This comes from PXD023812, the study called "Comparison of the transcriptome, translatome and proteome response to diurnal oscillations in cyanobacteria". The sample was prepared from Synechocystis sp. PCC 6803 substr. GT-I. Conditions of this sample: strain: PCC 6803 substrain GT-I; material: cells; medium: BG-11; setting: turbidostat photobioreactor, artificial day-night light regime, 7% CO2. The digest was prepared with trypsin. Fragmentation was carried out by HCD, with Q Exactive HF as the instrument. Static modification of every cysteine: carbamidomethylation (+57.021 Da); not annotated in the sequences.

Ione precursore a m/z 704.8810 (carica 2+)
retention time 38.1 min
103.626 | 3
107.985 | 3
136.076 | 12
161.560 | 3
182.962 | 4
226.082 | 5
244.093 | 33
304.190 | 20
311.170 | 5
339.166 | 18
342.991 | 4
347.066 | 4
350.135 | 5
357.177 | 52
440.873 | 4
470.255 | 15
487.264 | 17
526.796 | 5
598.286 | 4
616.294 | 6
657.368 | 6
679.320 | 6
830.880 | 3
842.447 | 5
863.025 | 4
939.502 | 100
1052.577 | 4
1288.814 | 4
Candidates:
1. ENLLPGQGLPQSR [0.99]
Error: +0.3 ppm | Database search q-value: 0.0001 | From protein: Sll7069 protein (sll7069, Q6ZEC9) | Position in protein: 85-97 | Protein's organism: Synechocystis sp. | Measured neutral mass: 1407.747 Da
Marked peaks:
ion	m/z
y9	939.502
b3	357.177
b2	244.093
b3-H2O	339.166
y4	487.264
b4	470.255
y6	657.368
y10++	526.796
y8	842.447
b2-H2O	226.082
y10	1052.577